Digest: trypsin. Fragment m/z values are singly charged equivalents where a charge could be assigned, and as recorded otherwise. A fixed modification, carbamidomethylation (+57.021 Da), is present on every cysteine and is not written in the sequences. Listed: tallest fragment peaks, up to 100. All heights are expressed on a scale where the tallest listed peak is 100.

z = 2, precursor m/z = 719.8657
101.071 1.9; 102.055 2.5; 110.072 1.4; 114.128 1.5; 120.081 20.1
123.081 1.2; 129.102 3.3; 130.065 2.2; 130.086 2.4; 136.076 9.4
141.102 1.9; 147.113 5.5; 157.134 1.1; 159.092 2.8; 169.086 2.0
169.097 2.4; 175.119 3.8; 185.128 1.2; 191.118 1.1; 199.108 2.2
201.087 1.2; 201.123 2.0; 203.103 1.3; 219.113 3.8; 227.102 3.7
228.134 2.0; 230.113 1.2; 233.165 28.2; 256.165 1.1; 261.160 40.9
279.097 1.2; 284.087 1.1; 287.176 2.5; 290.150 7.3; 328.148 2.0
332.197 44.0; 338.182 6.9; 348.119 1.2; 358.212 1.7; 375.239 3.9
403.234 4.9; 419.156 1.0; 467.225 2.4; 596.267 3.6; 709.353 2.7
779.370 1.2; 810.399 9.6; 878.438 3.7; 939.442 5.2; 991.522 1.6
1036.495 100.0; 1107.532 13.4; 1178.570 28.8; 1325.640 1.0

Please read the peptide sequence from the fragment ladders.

Precursor neutral mass is 1437.717 Da (m/z 719.8657, charge state 2+).

y series, C-terminal residue first, counted from water plus a proton (19.018):
y1 175.119: +156.101 = R
y2 338.182: +163.063 = Y
y3 467.225: +129.043 = E
y4 596.267: +129.042 = E
y5 709.353: +113.086 = L/I
y6 810.399: +101.046 = T
y7 939.442: +129.043 = E
y8 1036.495: +97.053 = P
y9 1107.532: +71.037 = A
y10 1178.570: +71.038 = A
y11 1325.640: +147.070 = F
Gap between the last y ion and the whole peptide (MH+): 113.08 = L/I

The b ions, taken from the N-terminus, build up from a proton (1.007):
b2 261.160: +260.153 = a gap (could be F + L/I, in either order)
b3 332.197: +71.037 = A
b4 403.234: +71.037 = A

Assigned peptide LFAAPETLEEYR, theoretical mass 1437.714 Da. Telling L from I takes more than these masses.

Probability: 99%
Peak assignments:
175.119,y1 +R
338.182,y2 +Y
467.225,y3 +E
596.267,y4 +E
709.353,y5 +L
810.399,y6 +T
939.442,y7 +E
1036.495,y8 +P
1107.532,y9 +A
1178.570,y10 +A
1325.640,y11 +F
261.160,b2 +LF
332.197,b3 +A
403.234,b4 +A
233.165,a2
375.239,a4
141.102,internal AP-CO
169.097,internal AP
191.118,internal FA-CO
199.108,internal PE-CO
219.113,internal FA
227.102,internal PE
290.150,internal FAA
328.148,internal PET
102.055,Imm-E
120.081,Imm-F
136.076,Imm-Y